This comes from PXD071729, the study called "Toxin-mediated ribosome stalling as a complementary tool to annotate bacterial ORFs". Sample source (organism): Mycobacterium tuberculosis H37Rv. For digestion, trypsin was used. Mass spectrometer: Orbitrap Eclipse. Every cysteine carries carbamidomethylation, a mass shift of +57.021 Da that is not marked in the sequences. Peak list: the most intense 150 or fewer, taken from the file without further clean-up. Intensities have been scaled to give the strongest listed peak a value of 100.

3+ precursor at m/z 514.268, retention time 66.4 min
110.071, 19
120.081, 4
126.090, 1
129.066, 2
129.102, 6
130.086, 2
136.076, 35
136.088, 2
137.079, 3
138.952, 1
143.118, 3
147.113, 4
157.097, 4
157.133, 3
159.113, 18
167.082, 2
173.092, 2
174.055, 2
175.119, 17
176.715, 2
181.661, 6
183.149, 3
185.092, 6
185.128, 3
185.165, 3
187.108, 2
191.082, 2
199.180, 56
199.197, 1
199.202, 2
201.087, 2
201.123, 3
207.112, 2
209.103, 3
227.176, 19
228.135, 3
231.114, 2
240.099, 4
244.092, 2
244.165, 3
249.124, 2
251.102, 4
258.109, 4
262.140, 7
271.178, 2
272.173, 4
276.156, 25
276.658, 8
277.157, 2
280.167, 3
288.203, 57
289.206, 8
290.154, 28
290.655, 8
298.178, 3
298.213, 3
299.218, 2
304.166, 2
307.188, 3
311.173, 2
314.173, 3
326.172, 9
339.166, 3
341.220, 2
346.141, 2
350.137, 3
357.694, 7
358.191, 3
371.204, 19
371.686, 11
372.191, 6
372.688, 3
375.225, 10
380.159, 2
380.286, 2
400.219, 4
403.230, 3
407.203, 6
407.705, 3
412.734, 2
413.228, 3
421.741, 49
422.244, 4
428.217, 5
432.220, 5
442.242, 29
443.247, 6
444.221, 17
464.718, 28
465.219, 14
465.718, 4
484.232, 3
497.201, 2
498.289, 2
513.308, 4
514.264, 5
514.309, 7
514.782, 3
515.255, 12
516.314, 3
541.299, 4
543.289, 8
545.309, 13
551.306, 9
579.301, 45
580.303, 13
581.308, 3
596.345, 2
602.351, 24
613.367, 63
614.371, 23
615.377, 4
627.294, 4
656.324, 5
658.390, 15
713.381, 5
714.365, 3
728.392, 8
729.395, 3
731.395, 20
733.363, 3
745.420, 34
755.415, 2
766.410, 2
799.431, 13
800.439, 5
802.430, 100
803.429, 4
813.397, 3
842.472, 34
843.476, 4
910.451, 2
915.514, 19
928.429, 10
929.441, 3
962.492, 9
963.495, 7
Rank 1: RVDAHYADPLDLR
Conf.: firm
Close rivals: none in contention
Monoisotopic mass: 1539.7794 Da
Share of listed intensity explained: 44%
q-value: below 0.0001
Protein: Uncharacterized protein Rv2567 (Rv2567, P9WL97)
Protein positions: 316-328
Stretches of unproven order: R1-D3
Ion assignments: 613.367 y5; 288.203 y2; 579.301 b5; 136.076 immonium Y; 442.242 b4; 290.154 b5^2; 464.718 b8^2; 614.371 y5+i; 110.071 immonium H; 371.204 b3; 175.119 y1; 465.219 b8^2+i; 580.303 b5+i; 799.431 y7; 371.686 b6^2; 928.429 b8; 551.306 a5; 962.492 y8; 326.172 internal DPL; 728.392 y6; 289.206 y2+i; 290.655 b5^2+i; 963.495 y8+i; 372.191 b6^2+i; 443.247 b4+i; 407.203 b7^2; 514.264 p^3; 800.439 y7+i; 615.377 y5+2i; 627.294 b11^2; 465.718 b8^2+2i; 400.219 y7^2; 407.705 b7^2+i; 298.178 y5-H2O^2; 813.397 b7; 350.137 internal YAD; 516.314 y4; 581.308 b5+2i; 307.188 y5^2; 403.230 y3; 137.079 immonium Y+i; 729.395 y6+i; 596.345 y5-NH3; 271.178 y2-NH3
Probable second peptide in the scan: LLAEGGLIDK/2 at m/z 514.80, with 147.113 y1; 227.176 b2; 262.140 y2; 298.213 b3; 375.225 y3; 541.299 b6; 602.351 y6; 731.395 y7; 802.430 y8; 915.514 y9